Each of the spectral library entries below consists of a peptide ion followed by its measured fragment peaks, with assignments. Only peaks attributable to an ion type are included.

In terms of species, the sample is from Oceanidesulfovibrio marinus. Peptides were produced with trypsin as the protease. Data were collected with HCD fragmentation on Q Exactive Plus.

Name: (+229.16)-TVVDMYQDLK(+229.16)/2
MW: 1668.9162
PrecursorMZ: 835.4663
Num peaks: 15
136.075 11 Y immonium
230.170 100 whole tag
331.217 23 b1
376.275 51 y1
430.285 25 b2
489.359 54 y2
529.354 13 b3
604.386 7 y3
644.381 43 b4
775.422 8 b5
895.515 8 y5
1026.550 18 y6
1141.572 9 y7
1181.570 18 b8
1240.639 8 y8
Probability: 99%

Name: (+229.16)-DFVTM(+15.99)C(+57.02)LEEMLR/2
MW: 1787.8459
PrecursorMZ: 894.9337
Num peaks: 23
158.092 1 y1-NH3
175.119 10 y1
230.170 7 whole tag
271.176 2 y2-NH3
288.203 2 y2
345.196 10 b1
419.243 3 y3
464.270 6 a2
492.265 6 b2
548.285 4 y4
591.333 6 b3
692.382 2 b4
862.931 100 prec-CH4SO²⁺
885.926 2 prec-H2O²⁺
886.427 3 prec-H2O²⁺ isotope
950.442 1 y7
1033.475 1 y8-CH4SO
1134.530 3 y9-CH4SO
1177.576 1 b8-CH4SO
1198.525 1 y9
1233.595 2 y10-CH4SO
1306.617 1 b9-CH4SO
1380.667 2 y11-CH4SO
Probability: 99%